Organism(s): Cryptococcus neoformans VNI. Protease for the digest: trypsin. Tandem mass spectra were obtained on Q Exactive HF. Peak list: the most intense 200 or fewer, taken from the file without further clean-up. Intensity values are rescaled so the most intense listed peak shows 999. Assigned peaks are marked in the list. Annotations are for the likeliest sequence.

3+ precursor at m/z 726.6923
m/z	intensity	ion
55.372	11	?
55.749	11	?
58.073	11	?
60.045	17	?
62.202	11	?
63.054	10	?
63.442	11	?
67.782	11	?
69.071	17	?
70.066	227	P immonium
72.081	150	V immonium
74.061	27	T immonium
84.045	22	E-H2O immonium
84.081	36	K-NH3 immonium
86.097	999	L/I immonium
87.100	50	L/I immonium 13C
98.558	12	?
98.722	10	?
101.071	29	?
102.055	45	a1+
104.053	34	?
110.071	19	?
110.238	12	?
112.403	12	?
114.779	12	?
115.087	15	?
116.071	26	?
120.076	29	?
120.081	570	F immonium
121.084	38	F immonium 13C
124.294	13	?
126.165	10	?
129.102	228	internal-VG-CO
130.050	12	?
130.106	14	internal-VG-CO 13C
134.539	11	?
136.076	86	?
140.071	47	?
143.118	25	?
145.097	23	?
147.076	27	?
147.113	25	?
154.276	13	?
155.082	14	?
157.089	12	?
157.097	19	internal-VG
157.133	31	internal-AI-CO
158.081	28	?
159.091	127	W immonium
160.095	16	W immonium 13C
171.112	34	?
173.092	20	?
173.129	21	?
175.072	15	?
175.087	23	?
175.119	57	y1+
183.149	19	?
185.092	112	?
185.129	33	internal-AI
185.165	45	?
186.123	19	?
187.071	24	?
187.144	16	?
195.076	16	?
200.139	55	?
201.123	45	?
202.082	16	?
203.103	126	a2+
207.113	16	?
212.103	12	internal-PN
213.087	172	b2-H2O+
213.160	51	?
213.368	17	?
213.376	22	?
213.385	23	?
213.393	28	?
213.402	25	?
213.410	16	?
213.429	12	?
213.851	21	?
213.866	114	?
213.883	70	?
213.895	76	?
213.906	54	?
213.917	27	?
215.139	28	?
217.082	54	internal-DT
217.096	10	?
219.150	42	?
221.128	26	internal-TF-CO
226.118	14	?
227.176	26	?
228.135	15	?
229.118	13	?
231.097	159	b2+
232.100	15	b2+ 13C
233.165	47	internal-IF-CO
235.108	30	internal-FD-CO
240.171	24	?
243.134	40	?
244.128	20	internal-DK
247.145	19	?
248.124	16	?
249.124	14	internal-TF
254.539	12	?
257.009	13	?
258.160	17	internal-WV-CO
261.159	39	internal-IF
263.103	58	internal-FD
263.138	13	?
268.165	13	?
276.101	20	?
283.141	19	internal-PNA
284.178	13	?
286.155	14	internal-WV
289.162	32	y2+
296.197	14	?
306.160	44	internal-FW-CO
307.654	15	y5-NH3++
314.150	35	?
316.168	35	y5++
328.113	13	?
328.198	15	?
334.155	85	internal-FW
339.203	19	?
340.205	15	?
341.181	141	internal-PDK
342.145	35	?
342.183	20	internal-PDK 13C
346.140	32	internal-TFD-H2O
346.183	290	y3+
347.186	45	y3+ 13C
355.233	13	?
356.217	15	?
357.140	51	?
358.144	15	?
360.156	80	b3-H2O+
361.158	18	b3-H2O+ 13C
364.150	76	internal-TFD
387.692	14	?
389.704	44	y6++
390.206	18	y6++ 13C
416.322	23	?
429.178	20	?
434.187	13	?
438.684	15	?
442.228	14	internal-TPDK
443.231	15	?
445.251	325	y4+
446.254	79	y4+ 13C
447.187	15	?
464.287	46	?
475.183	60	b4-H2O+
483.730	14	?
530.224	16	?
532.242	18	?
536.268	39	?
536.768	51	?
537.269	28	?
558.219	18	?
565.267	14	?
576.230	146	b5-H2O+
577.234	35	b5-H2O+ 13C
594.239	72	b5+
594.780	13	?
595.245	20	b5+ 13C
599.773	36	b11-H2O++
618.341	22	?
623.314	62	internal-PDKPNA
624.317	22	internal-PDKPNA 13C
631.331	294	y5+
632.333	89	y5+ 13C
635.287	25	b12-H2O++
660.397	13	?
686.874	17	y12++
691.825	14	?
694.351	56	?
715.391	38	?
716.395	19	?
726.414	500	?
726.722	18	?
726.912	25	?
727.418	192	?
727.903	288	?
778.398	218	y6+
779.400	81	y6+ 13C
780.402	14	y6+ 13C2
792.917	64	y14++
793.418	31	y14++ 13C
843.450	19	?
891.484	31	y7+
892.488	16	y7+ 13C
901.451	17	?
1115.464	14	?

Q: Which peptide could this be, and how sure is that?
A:
- ETFDTPDKPNAAIFWVGNR, firm

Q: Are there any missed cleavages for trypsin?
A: Missed cleavages: none.

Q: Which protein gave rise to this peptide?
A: Thioredoxin domain-containing protein (CNAG_05001, J9VLD8), residues 51 to 69.

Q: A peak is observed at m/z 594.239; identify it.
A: The peak at m/z 594.239 is the ion b5+, which here means the first 5 residues (ETFDT), charge 1+.